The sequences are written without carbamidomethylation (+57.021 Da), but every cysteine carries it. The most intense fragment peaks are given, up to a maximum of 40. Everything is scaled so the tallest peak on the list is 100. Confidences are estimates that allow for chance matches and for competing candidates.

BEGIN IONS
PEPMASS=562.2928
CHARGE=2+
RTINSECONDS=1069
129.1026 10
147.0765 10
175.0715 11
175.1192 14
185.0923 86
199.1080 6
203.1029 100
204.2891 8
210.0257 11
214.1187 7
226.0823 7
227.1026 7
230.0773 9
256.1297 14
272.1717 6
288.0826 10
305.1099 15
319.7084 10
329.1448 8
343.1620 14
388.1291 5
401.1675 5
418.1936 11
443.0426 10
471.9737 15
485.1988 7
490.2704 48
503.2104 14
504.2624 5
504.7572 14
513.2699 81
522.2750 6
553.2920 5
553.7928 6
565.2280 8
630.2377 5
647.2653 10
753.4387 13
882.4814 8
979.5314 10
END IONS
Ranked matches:
* GSPETNHLIR (confidence 90%)
Modified residues: none
Calculated mass: 1122.5782 Da
Error: -6.3 ppm
Intensity explained: 17%
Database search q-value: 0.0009
Source protein: Cell division cycle-associated protein 2 (CDCA2, Q69YH5)
Order taken from the database: G1-S2, T5-I9
Explained peaks: y1 (175.1192) | y6 (753.4387) | y7 (882.4814) | y8 (979.5314) | y8 2+ (490.2704) | a3 (214.1187) | prec-H2O 2+ (553.2920) | prec-H2O 2+ 13C (553.7928)

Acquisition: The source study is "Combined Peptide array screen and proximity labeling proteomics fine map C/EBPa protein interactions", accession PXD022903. The sample was taken from Homo sapiens. Conditions of this sample: strain: NB4; material: cells; extract: neutravidin pulldown of biotinylated proteins; method: BioID, label-free DDA, Q Exactive HF-X. Proteins were proteolysed with trypsin. Fragmentation type: HCD.